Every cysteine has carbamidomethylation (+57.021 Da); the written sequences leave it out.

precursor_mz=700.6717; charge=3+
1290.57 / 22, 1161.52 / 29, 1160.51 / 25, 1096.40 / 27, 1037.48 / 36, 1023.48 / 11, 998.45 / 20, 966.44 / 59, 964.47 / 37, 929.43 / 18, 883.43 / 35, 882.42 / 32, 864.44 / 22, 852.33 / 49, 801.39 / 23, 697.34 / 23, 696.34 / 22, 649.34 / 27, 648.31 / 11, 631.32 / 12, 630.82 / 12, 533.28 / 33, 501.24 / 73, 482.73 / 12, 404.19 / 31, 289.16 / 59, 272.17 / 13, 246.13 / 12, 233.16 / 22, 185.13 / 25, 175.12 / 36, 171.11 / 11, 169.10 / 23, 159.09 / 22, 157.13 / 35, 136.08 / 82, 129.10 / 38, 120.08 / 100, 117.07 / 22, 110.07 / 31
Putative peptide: CLDKNVAYVAGGGFFPN[Deamidated]GGR 90%
Mods: deamidation on N17
Monoisotopic mass: 2098.9895 Da
Matched intensity: 44%
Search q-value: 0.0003
Protein: Aminotransferase (CD630_36640, Q181R8)
Location: 344-363
Species: Clostridioides difficile
Precursor neutral mass: 2098.993 Da
Order taken from the database: C1-A7, G11-F14
Assignments:
| m/z | ion |
|---|---|
| 120.08 | imm. F |
| 136.08 | imm. Y |
| 171.11 | VA internal |
| 175.12 | y1 |
| 246.13 | a2 |
| 289.16 | y3 |
| 404.19 | y4 |
| 482.73 | b8++ |
| 501.24 | y5 |
| 648.31 | y6 |
| 801.39 | b7 |
| 966.44 | y10 |
| 1037.48 | y11 |

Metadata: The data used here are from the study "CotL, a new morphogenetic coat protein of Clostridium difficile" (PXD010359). Organism(s): Clostridioides difficile 630. Sample conditions: strain: 630; material: spores; extract: total spore proteins, urea 8 M. The peptides result from digestion with trypsin. These are HCD spectra acquired on Q Exactive HF.